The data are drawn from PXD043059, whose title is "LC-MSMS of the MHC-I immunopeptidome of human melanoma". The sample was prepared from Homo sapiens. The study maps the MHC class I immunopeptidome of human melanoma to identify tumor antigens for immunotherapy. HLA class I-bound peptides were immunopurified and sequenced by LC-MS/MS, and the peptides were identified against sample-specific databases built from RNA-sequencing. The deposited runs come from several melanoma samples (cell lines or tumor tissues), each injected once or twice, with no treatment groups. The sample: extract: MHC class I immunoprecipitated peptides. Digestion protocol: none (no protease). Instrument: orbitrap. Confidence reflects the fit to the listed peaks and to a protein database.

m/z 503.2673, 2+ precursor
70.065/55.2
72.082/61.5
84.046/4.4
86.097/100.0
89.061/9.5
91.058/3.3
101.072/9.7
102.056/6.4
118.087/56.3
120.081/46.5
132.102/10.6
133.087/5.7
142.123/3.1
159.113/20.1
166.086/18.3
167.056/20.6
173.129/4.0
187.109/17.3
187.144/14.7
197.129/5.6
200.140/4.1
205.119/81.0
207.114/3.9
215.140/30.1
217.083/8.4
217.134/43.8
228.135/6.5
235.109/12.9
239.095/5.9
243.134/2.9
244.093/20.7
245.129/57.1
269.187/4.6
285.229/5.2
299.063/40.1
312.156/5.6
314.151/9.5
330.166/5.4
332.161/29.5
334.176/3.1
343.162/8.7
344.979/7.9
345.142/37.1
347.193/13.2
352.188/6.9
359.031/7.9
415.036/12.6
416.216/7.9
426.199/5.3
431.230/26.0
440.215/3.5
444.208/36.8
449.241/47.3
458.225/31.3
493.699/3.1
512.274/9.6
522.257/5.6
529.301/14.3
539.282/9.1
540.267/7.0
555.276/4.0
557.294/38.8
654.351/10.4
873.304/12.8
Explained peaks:
| m/z | ion |
|---|---|
| 118.09 | y1 |
| 205.12 | y2 |
| 352.19 | y3 |
| 449.24 | y4 |
| 215.14 | b2 |
| 330.17 | b3 |
| 458.23 | b4 |
| 557.29 | b5 |
| 654.35 | b6 |
| 187.11 | y2-H2O |
| 334.18 | y3-H2O |
| 431.23 | y4-H2O |
| 197.13 | b2-H2O |
| 312.16 | b3-H2O |
| 440.22 | b4-H2O |
| 539.28 | b5-H2O |
| 540.27 | b5-NH3 |
| 187.14 | a2 |
| 529.30 | a5 |
| 200.14 | int. QV-CO |
| 207.11 | int. FS-CO |
| 217.08 | int. TD |
| 217.13 | int. PF-CO |
| 228.14 | int. QV |
| 235.11 | int. FS |
| 244.09 | int. DQ |
| 245.13 | int. PF |
| 314.15 | int. PFS-H2O |
| 332.16 | int. PFS |
| 343.16 | int. DQV |
| 345.14 | int. TDQ |
| 444.21 | int. TDQV |
| 70.07 | immonium P |
| 72.08 | immonium V |
| 84.05 | immonium Q-NH3 |
| 86.10 | immonium L/I |
| 101.07 | immonium Q |
| 120.08 | immonium F |
Ranking:
* ITDQVPFSV, almost certain, 99%
Elemental formula: C46H72N10O15; Theoretical neutral mass: 1004.5179 Da; Precursor error: +2.2 ppm; Intensity explained: 80%; Cleavages seen: 7 of 8; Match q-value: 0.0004; Organism: Homo sapiens; Order not shown by the fragments: I1-T2